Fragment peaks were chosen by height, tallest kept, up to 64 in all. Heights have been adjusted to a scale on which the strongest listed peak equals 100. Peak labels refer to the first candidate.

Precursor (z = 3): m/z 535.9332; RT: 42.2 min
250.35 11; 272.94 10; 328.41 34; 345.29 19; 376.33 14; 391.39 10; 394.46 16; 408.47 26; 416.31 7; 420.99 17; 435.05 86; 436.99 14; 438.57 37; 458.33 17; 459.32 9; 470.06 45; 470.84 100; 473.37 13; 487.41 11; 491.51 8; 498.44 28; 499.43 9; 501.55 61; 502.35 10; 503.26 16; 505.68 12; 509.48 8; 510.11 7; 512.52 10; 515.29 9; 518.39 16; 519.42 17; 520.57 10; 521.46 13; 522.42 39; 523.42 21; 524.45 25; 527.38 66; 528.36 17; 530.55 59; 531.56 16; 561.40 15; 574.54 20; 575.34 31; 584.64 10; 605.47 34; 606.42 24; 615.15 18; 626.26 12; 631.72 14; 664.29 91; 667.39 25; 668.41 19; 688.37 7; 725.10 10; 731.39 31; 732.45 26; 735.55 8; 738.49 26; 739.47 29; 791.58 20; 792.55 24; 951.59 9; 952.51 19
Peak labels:
- y3, 345.29
- y4, 458.33
- y5, 605.47
- y7, 791.58
- y8, 951.59
- b2, 527.38
- b3++, 328.41
- b4++, 408.47
- b5++, 436.99
- b6++, 501.55
- b8++, 631.72
- b2-H2O, 509.48
- b2 isotope, 528.36
Putative IDs:
  [TMT6plex]-C[Carbamidomethyl]HQC[Carbamidomethyl]GEFIIGR - 98%
Modified residues: a TMT 6/10/11-plex tag on the N-terminus, carbamidomethylation on C1 and carbamidomethylation on C4; Formula: C65[13C]4H109N20[15N]O19S2; Bonds covered: 7 of 10; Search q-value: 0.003; Observed mass: 1604.778 Da; Order not shown by the fragments: C1-H2, I9-R11

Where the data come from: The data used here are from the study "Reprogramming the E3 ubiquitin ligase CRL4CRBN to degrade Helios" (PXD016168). The sample originates from Homo sapiens. enzyme=trypsin. How were the spectra acquired? On Orbitrap Fusion Lumos, using CID. Fragment tolerance: 0.5 m/z.